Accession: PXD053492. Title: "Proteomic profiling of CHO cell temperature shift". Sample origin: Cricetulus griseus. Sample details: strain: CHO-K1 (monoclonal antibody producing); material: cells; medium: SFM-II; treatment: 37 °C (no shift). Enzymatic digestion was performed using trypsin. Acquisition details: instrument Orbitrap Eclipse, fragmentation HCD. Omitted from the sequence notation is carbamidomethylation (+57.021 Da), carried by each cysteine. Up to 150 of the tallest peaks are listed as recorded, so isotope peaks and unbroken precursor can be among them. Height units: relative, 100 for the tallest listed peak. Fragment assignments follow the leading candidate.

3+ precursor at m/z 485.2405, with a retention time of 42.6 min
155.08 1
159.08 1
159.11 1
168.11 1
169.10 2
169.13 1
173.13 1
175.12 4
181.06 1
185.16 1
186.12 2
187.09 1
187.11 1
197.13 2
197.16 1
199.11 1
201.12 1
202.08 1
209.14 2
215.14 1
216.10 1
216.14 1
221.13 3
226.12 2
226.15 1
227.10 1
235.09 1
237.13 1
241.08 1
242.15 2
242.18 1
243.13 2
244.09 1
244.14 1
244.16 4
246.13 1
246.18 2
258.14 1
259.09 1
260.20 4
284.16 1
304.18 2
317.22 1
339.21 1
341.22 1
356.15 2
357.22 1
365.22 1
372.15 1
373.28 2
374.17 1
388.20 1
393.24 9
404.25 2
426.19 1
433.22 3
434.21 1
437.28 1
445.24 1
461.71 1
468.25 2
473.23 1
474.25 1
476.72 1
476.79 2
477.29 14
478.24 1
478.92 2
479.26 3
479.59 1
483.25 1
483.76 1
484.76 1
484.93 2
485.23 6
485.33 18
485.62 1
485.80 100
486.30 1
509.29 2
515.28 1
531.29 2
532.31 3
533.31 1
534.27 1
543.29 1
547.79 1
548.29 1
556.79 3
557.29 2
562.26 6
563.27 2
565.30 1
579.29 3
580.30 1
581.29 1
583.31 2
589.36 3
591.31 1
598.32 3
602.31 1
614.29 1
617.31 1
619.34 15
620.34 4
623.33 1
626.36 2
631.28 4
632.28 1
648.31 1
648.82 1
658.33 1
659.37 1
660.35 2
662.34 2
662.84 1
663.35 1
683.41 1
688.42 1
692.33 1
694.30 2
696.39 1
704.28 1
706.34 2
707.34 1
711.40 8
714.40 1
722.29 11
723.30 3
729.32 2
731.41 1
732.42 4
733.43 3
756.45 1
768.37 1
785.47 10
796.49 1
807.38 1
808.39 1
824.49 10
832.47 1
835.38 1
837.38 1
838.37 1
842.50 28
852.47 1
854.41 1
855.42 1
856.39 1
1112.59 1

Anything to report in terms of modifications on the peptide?
The answer is no.

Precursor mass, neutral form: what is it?
1452.700 Da; that is (m/z − 1.00728) times 3.

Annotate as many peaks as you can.
y2 = 246.18 | y3 = 317.22 | y3^2 = 159.11 | y4 = 404.25 | y5 = 532.31 | y6 = 619.34 | y7 = 732.42 | b2 = 304.18 | b3 = 433.22 | b4 = 562.26 | b5 = 722.29 | b6 = 835.38 | b7^2 = 461.71 | y5-NH3 = 515.28 | y5-NH3^2 = 258.14 | y6-NH3 = 602.31 | b5-H2O = 704.28 | a4 = 534.27 | a5 = 694.30 | a6 = 807.38 | internal-SQSA = 374.17 | y5 13C = 533.31 | b4 13C = 563.27 | y6 13C = 620.34 | b5 13C = 723.30 | a6 13C = 808.39

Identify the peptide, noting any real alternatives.
RFEECISQSAVK
Assignment confidence: confident
Also possible: none

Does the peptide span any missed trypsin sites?
The count is 1, after R1.

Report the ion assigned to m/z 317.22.
Peak at m/z 317.22, assigned y3: the last 3 residues (AVK), charge 1+.

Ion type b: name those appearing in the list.
b2, b3, b4, b5, b6 and b7.

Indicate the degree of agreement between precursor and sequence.
The deviation from the calculated m/z of 485.2416 is -2.4 ppm.